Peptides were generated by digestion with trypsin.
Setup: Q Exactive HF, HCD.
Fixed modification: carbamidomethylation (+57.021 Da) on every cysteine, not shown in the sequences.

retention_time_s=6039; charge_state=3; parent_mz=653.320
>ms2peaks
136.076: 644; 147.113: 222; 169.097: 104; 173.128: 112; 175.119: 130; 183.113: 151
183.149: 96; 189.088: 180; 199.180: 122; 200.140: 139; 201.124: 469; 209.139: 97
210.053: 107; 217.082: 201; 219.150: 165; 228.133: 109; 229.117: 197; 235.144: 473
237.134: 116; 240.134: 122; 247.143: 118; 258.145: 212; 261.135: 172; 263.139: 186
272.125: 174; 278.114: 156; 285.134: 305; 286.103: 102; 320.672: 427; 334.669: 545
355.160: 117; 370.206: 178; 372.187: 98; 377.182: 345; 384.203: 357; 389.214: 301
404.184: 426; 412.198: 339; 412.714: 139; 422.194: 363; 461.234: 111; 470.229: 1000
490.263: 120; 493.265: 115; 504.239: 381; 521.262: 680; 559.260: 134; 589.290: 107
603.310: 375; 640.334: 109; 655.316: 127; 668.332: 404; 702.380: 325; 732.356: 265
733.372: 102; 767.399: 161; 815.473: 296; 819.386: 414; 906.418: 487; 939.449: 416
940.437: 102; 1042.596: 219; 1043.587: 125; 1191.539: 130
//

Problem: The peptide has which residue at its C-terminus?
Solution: K = lysine.

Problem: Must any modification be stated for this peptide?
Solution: No, none to report.

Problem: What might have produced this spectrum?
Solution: HFHVFVGDLSSEVDNQK, 99%

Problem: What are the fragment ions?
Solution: 147.11 [y1]; 173.13 [int LS-CO]; 183.11 [int LS-H2O]; 189.09 [int SE-CO]; 201.12 [int LS]; 209.14 [int HV-CO]; 217.08 [int SE]; 219.15 [int VF-CO]; 229.12 [int DL]; 237.13 [int HV]; 247.14 [int VF]; 258.15 [y2-NH3]; 261.14 [b4++]; 272.13 [int VGD]; 285.13 [b2]; 334.67 [b5++]; 372.19 [y3-NH3]; 384.20 [b6++]; 389.21 [y3]; 404.18 [b3-H2O]; 412.71 [b7++]; 422.19 [b3]; 470.23 [b8++]; 493.27 [a4]; 504.24 [y4]; 521.26 [b4]; 559.26 [y10-NH3++]; 603.31 [y5]; 640.33 [a5]; 668.33 [b5]; 732.36 [y6]; 767.40 [b6]; 819.39 [y7]; 906.42 [y8]; 939.45 [b8]; 1191.54 [y11]

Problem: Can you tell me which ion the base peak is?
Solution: The signal at m/z 470.229 corresponds to b8++, namely the first 8 residues (HFHVFVGD), charge 2+.

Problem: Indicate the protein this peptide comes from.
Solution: Cytotoxic granule-associated RNA binding protein tiar-1 (tiar-1, Q95QV8, Caenorhabditis elegans), residues 134 to 150.

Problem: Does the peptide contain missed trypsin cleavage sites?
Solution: None were missed.